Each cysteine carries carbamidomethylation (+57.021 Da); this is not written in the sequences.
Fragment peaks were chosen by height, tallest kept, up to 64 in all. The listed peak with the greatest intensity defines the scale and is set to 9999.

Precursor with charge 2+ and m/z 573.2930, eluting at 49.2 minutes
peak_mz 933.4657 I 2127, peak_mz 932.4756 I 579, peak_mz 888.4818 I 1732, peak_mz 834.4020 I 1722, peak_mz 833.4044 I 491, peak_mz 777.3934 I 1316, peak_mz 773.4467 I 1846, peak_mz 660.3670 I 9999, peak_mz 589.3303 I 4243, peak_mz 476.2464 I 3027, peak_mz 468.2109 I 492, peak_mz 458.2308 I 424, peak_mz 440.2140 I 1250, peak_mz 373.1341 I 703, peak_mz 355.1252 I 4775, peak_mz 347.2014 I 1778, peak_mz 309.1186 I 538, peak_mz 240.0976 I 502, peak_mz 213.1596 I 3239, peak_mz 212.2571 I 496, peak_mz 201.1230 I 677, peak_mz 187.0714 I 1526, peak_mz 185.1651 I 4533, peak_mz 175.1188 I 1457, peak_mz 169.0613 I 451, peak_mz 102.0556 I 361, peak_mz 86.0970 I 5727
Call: EGADIAIETAR 99%
Molecular formula: C47H80N14O19
Theoretical neutral mass: 1144.5724 Da
Cleavages seen: 8 of 10
Precursor neutral mass: 1144.571 Da
Peak identities:
175.1188 y1
347.2014 y3
476.2464 y4
589.3303 y5
660.3670 y6
773.4467 y7
888.4818 y8
187.0714 b2
373.1341 b4
458.2308 y4-H2O
169.0613 b2-H2O
240.0976 b3-H2O
355.1252 b4-H2O
468.2109 b5-H2O
102.0556 a1
86.0970 immonium L/I

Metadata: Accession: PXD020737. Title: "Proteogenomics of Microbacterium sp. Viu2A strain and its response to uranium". This sample is of Microbacterium sp. origin. Sample conditions: strain: Viu2A. Digested with trypsin. Instrument used: Q Exactive HF.